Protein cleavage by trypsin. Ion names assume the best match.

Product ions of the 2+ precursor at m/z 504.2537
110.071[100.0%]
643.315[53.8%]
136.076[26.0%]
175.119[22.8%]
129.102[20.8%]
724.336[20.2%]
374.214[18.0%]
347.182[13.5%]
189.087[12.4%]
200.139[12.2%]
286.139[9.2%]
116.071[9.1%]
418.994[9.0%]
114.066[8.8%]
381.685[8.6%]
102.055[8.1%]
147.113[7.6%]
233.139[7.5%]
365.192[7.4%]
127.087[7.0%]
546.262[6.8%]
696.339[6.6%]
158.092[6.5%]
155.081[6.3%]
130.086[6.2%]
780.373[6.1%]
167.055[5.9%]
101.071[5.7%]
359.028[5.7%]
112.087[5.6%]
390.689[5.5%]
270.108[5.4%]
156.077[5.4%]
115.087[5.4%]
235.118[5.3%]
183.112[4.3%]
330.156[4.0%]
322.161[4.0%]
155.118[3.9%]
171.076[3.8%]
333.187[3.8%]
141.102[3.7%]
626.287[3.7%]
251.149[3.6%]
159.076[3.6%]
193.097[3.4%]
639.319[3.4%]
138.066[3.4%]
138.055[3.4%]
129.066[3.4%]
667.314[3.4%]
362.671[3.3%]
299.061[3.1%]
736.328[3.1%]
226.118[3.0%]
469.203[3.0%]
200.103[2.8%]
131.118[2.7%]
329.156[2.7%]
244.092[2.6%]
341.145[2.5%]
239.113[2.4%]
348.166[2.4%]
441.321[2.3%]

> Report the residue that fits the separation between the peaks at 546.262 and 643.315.
The residue mass of proline (P) is 97.053, which matches the gap of 97.053.

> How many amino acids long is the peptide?
9 residues.

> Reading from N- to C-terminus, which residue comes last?
That is arginine (R).

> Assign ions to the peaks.
175.12: y1 +R; 374.21: y3 +AQ; 546.26: y5 +GD; 643.32: y6 +P; 322.16: y6^2+; 780.37: y7 +H; 390.69: y7^2+; 365.19: b3 +NLH; 158.09: y1-NH3; 626.29: y6-NH3; 381.69: y7-H2O^2+; 347.18: b3-H2O; 348.17: b3-NH3; 200.14: a2; 127.09: int. PG-CO; 155.08: int. PG; 200.10: int. AQ; 235.12: int. HP; 244.09: int. GDA; 251.15: int. LH; 270.11: int. PGD; 341.15: int. PGDA; 469.20: int. PGDAQ; 101.07: immonium Q; 110.07: immonium H; 112.09: immonium R-NH3

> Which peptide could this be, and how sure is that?
NLHPGDAQR
Est. probability: 99%
Alternatives: none

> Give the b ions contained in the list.
b3.

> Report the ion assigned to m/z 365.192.
The ion at m/z 365.192 is b3, corresponding to the first 3 residues (NLH), charge 1+.